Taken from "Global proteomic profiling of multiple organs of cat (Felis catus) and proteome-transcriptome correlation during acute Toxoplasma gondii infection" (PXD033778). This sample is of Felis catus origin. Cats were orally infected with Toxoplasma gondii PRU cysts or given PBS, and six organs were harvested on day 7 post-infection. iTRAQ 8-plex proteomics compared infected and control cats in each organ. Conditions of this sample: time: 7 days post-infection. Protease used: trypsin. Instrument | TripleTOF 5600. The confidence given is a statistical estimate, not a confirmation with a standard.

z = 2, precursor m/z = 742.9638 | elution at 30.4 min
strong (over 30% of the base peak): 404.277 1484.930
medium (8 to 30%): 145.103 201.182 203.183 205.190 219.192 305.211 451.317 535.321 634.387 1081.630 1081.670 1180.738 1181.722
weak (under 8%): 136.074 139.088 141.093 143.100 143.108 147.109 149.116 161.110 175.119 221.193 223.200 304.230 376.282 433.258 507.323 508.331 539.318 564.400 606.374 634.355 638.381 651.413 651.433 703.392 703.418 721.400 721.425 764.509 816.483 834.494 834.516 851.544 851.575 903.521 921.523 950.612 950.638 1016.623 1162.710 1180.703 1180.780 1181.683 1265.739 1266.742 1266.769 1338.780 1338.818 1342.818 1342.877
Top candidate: [+304.2054]-VMVSISLK[+304.2054]
Probability correct: 99%
Calculated mass: 1483.9257 Da; Error: -8.5 ppm; Explained intensity: 53%; Cleavages seen: 7 of 7; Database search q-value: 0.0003; Protein: Arp2/3 complex 34 kDa subunit (ARPC2, A0ABI7YXA9); Location: 55-62; Precursor neutral mass: 1483.913 Da
Identified fragments: 1484.930 is parent, 404.277 is b1, 451.317 is y1, 634.387 is b3, 535.321 is b2, 1081.670 is y7, 305.211 is intact tag, 851.544 is y5, 651.433 is y3, 721.425 is b4, 564.400 is y2, 703.418 is b4-H2O, 376.282 is a1, 950.612 is y6, 903.521 is b6-H2O, 816.483 is b5-H2O, 1016.623 is b7-H2O, 834.516 is b5, 921.523 is b6, 764.509 is y4, 507.323 is a2